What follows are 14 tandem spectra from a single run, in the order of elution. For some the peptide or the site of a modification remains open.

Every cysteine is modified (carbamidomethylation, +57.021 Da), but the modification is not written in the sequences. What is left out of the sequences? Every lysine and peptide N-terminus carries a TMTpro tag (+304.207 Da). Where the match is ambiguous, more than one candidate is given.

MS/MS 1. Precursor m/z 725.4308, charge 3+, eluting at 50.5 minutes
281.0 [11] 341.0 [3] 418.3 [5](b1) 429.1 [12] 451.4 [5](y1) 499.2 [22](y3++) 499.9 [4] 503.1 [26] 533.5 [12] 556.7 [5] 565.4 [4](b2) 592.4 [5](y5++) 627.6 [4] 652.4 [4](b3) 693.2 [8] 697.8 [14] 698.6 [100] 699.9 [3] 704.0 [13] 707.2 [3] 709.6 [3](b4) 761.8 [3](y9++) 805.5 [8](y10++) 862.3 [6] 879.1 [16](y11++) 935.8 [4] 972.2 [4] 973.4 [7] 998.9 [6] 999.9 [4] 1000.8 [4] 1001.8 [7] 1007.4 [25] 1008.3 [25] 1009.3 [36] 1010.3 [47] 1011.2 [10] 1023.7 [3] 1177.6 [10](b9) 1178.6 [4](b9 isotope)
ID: LFSGPNAAN[Deamidated]NKK (prob. 85%) or LFSGPNAANN[Deamidated]KK (prob. 10%)
The fragments leave the site open.
Calculated monoisotopic mass: 2173.2677 Da
Precursor error: +1.3 ppm
From protein: Spermatid perinuclear RNA-binding protein (STRBP, Q96SI9)
Measured neutral mass: 2173.271 Da
Stretches of unproven order: P5-A7, A8-N9, N10-K11

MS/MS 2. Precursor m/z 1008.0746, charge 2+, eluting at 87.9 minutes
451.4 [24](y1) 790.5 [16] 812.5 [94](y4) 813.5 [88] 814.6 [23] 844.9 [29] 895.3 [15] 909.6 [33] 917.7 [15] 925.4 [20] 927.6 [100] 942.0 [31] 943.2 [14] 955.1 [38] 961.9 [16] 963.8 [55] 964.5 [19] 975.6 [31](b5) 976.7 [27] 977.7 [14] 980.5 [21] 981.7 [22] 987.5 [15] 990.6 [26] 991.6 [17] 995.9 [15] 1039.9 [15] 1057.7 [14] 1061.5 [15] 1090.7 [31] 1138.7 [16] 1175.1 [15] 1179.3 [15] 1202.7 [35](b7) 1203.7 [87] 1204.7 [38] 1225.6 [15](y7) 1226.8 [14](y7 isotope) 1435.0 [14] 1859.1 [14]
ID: WQGLWNIPTYK via the M+1 peak (prob. 65%) or WQ[Deamidated]GLWNIPTYK (prob. 30%)
A deamidated peptide is hard to tell from a heavier isotope of the unmodified one.
From protein: Phosphatidylserine synthase 2 (PTDSS2, Q9BVG9)
Measured neutral mass: 2014.135 Da (M+1 peak)

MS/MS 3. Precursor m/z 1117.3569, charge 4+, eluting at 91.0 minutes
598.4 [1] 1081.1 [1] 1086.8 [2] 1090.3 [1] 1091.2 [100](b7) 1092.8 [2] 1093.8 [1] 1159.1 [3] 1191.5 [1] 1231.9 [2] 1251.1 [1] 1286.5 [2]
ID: AVEEDSRVFSAYQDCIQLQLQLNLAHNAVQRLK via the M+1 peak (prob. 55%)
Measured neutral mass: 4465.398 Da (M+1 peak)

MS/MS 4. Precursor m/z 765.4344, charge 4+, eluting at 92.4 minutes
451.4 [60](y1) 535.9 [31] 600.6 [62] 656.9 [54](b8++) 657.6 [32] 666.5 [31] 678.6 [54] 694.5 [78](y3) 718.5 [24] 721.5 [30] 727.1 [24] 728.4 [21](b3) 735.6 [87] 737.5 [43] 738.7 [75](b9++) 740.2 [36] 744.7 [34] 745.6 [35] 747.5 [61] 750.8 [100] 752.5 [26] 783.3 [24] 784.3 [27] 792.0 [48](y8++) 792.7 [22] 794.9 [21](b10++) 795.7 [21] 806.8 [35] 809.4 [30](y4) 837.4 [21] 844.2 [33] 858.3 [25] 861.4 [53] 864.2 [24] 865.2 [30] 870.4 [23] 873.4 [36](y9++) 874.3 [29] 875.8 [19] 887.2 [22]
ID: FLYTQLELYLNNKDDQK via the M+1 peak (prob. 99%)
Calculated monoisotopic mass: 3056.7004 Da
From protein: Double-stranded RNA-specific editase 1 (ADARB1, P78563)
Measured neutral mass: 3057.708 Da (M+1 peak)
Stretches of unproven order: F1-Y3, T4-L8, N11-K13, D15-Q16

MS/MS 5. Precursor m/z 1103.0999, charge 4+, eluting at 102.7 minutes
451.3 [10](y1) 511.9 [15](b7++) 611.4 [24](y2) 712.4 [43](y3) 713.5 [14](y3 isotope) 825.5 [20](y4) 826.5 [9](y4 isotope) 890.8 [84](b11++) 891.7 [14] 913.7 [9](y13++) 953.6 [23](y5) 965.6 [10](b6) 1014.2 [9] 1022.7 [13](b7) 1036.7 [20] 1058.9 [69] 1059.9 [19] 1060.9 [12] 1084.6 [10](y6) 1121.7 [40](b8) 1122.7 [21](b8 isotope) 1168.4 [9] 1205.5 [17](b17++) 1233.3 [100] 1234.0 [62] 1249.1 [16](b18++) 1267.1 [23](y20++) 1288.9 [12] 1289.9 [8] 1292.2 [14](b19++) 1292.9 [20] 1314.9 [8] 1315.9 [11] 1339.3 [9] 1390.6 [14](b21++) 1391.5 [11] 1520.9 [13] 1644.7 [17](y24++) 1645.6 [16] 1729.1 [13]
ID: AYLTVLGVPEKPQISGFSSPVMEGDLMQLTCK via the M+1 peak (prob. 60%) or AYLTVLGVPEKPQ[Deamidated]ISGFSSPVMEGDLMQLTCK (prob. 25%)
A deamidated peptide is hard to tell from a heavier isotope of the unmodified one.
From protein: Cell adhesion molecule 2 (CADM2, Q8N3J6)
Measured neutral mass: 4408.370 Da (M+1 peak)

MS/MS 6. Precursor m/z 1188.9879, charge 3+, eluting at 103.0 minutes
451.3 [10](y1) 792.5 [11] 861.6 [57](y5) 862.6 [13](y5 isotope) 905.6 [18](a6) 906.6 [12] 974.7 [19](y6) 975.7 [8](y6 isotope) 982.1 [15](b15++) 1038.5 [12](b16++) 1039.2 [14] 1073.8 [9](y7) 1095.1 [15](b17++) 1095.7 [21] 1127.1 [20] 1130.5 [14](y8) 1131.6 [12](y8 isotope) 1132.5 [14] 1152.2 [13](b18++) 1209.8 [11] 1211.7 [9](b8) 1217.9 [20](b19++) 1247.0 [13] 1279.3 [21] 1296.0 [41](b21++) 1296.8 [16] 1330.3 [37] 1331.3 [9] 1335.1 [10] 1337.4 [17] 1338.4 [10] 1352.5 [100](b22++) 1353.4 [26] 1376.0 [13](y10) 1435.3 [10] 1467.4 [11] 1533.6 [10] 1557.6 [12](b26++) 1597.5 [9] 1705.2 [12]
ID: ALGNICYDSHSLQAQLINMGVIPTLVK via the M+1 peak (prob. 20%) or ALGNICYDSHSLQ[Deamidated]AQLINMGVIPTLVK (prob. 20%) or ALGNICYDSHSLQAQLIN[Deamidated]MGVIPTLVK (prob. 20%) or ALGNICYDSHSLQAQ[Deamidated]LINMGVIPTLVK (prob. 20%)
Measured neutral mass: 3563.942 Da (M+1 peak)

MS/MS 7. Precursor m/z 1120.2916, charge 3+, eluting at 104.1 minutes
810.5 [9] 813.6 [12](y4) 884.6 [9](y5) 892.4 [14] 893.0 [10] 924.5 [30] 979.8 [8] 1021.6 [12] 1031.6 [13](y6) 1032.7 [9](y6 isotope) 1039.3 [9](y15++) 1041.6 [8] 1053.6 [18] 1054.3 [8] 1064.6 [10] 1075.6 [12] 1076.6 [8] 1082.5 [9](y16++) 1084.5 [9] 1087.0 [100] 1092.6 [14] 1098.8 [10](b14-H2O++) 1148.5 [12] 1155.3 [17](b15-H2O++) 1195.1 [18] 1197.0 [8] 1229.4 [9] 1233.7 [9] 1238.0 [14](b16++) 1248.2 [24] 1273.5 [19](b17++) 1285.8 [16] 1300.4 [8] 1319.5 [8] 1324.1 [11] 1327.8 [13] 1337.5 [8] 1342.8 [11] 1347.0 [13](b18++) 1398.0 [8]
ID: KQDTISPEFEPVFSLFAFTNK via the M+1 peak (prob. 85%)
Calculated monoisotopic mass: 3356.8478 Da
From protein: Elongator complex protein 2 (ELP2, Q6IA86)
Measured neutral mass: 3357.853 Da (M+1 peak)
Stretches of unproven order: K1-I5, P7-L15, T19-K21

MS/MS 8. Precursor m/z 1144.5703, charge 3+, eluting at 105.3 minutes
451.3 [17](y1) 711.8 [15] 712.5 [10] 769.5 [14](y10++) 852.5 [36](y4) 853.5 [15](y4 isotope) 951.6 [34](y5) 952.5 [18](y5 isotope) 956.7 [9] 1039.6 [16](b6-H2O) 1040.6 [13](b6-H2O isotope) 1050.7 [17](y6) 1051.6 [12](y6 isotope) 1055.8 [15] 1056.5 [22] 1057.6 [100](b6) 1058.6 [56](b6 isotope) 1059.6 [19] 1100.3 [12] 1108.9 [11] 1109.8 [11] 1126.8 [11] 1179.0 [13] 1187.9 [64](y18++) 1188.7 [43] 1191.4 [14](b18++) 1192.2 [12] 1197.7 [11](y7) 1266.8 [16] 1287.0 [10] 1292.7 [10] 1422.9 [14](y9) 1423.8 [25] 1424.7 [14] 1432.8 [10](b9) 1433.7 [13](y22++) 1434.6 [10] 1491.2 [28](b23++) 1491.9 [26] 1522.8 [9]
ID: MMFETIPMFSGGTCN[Deamidated]PQFVVCQLK (prob. 55%) or MMFETIPMFSGGTCNPQ[Deamidated]FVVCQLK (prob. 15%) or MMFETIPMFSGGTCNPQFVVCQLK via the M+1 peak (prob. 5%)
Measured neutral mass: 3430.689 Da

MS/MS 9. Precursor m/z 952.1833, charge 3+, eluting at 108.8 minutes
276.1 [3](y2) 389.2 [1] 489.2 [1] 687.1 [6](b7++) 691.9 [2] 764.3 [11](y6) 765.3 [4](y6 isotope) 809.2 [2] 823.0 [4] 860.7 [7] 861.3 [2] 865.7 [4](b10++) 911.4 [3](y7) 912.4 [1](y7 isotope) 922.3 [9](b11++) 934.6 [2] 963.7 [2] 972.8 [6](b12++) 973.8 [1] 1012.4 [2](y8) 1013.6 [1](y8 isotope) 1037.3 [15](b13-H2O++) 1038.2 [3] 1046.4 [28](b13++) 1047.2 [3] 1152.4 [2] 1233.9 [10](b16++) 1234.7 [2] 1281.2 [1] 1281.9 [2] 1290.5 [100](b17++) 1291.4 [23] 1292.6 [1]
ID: KLGSNTYPFLLTFPDYLPC (prob. 99%)
Calculated monoisotopic mass: 2853.5272 Da
Precursor error: +0.3 ppm
From protein: S-arrestin (SAG, P10523)
Measured neutral mass: 2853.528 Da
Specificity: one end was not made by the enzyme
Stretches of unproven order: K1-Y7, P8-L10, P14-Y16, P18-C19

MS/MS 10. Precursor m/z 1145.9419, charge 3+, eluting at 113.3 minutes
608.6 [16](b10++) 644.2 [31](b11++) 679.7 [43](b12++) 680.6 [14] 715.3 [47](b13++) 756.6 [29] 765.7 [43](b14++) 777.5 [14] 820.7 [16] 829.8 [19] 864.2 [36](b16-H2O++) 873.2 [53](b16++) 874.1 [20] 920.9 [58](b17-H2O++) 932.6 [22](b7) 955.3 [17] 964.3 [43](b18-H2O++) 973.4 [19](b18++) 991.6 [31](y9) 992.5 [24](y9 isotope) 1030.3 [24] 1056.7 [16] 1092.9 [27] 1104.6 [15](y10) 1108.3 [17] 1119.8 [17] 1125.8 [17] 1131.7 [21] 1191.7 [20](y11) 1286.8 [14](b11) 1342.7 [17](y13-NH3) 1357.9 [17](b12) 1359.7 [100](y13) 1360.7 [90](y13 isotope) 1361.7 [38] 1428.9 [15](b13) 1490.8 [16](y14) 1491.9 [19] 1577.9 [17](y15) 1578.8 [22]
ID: DLSAAGIGLLAAATQSLSMPASLGRMN[Deamidated]QGTAR via the M+1 peak (prob. 55%) or DLSAAGIGLLAAATQSLSMPASLGRMNQ[Deamidated]GTAR via the M+1 peak (prob. 20%) or DLSAAGIGLLAAATQ[Deamidated]SLSMPASLGRMNQGTAR via the M+1 peak (prob. 10%)
From protein: Matrin-3 (MATR3, P43243)
Measured neutral mass: 3434.804 Da (M+1 peak)

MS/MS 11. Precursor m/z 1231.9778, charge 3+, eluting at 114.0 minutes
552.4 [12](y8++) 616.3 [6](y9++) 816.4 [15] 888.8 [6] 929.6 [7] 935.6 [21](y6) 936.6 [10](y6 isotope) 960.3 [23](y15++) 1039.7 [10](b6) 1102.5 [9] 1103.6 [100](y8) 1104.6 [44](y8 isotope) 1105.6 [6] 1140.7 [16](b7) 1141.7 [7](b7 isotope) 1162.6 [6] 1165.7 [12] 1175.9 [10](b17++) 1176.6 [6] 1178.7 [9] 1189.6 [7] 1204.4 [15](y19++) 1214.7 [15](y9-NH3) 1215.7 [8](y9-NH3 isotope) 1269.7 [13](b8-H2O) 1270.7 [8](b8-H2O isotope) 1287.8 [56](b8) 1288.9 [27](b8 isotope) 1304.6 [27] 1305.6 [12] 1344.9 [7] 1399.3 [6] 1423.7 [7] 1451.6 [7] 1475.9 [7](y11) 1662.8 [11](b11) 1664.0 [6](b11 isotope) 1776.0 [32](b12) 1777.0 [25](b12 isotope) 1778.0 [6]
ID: TYPFLLTFPDYLPCSVMLQPAPQDSGK (prob. 90%)
Calculated monoisotopic mass: 3692.9120 Da
Precursor error: -0.1 ppm
From protein: S-arrestin (SAG, P10523)
Measured neutral mass: 3692.912 Da
Specificity: one end was not made by the enzyme
Stretches of unproven order: T1-L6, P9-Y11, P13-V16, P20-A21, P22-K27

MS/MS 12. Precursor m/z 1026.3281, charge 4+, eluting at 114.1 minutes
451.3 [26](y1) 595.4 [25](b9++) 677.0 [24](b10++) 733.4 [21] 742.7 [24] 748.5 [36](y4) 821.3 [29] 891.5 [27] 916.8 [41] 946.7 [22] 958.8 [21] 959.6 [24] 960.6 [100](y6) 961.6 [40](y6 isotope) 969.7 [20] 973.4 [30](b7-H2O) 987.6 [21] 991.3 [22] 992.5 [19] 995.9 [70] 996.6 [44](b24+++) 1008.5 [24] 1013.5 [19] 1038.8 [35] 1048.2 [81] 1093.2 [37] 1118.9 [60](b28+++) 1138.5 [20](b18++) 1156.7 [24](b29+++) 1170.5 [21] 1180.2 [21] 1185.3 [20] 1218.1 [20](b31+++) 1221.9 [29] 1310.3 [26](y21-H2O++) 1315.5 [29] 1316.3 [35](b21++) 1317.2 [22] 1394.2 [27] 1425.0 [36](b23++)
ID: NIGLSDSVVYLLINSQVRPEQ[Deamidated]FAHGVPDLALK (prob. 30%) or NIGLSDSVVYLLIN[Deamidated]SQVRPEQFAHGVPDLALK (prob. 25%) or NIGLSDSVVYLLINSQVRPEQFAHGVPDLALK via the M+1 peak (prob. 15%) or NIGLSDSVVYLLINSQ[Deamidated]VRPEQFAHGVPDLALK (prob. 10%)
Measured neutral mass: 4101.283 Da

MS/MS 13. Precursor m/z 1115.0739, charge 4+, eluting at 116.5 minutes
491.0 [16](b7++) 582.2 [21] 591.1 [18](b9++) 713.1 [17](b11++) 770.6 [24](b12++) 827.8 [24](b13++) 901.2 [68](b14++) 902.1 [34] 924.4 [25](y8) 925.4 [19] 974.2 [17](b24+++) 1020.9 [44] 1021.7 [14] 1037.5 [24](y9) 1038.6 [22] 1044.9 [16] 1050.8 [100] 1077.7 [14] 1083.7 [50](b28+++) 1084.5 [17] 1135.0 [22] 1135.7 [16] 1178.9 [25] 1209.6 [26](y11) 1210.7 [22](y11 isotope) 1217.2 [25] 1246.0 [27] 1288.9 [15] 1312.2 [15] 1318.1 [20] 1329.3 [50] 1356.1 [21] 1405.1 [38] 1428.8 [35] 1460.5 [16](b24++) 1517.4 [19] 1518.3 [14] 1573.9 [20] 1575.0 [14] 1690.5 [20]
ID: AALPSHVVTMLDNFPTNLHPMSQLSAAVTALNSESNFAR via the M+1 peak (prob. 75%)
Measured neutral mass: 4456.266 Da (M+1 peak)

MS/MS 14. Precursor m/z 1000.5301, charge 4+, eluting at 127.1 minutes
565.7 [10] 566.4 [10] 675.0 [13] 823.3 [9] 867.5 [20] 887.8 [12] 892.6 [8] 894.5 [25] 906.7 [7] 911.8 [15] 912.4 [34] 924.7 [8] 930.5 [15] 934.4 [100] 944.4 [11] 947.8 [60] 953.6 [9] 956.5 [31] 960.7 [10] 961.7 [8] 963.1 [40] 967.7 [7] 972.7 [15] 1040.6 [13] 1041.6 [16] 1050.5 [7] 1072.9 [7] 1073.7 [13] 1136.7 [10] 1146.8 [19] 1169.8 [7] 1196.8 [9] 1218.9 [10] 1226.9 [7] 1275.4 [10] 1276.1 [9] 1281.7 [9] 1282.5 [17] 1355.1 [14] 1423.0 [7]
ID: unknown
Measured neutral mass: 3998.091 Da

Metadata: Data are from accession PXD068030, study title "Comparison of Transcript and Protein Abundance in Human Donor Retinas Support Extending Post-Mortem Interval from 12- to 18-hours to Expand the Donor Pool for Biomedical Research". The analysed material came from Homo sapiens. Conditions of this sample: material: retina (macular punch inferior to fovea); mixed in multiplex: post-mortem interval 12 h and 18 h, 7 donors; fraction: high pH fraction 40% acetonitrile. The digesting enzyme was trypsin. The mass spectrometer used was Orbitrap Eclipse, with CID as the fragmentation method. Expect fragment mass errors of up to 0.5 m/z.